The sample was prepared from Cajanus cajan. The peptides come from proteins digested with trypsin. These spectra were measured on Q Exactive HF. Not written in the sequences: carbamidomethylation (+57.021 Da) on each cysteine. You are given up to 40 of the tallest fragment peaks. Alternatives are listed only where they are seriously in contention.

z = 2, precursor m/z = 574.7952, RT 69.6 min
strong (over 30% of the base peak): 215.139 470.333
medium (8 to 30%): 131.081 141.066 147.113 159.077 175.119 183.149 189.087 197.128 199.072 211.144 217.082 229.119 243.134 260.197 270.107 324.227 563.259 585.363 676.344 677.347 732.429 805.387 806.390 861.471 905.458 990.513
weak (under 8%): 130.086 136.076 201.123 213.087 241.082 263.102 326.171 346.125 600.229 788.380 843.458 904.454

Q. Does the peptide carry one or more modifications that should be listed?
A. No, none.

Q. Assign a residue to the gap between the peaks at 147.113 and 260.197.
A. The residue matching the gap of 113.084 is leucine or isoleucine (L/I), residue mass 113.084.

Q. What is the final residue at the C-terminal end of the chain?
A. Lysine (K).

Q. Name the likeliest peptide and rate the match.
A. ASEEFDPLLK
Confidence: confident
Close rivals: none close

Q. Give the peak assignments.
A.
- y1 +K, 147.11
- y2 +L, 260.20
- y4 +PL, 470.33
- y5 +D, 585.36
- y6 +F, 732.43
- y7 +E, 861.47
- y8 +E, 990.51
- b2 +AS, 159.08
- y1-NH3, 130.09
- y7-H2O, 843.46
- b2-H2O, 141.07
- b3-H2O, 270.11
- a2, 131.08
- internal PL-CO, 183.15
- internal SE-CO, 189.09
- internal SE-H2O, 199.07
- internal PL, 211.14
- internal DP, 213.09
- internal SE, 217.08
- internal FD, 263.10
- internal PLL, 324.23
- internal DPL, 326.17
- internal SEE, 346.13

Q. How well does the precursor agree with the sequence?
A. The calculated m/z comes out at 574.7953, for an error of -0.2 ppm.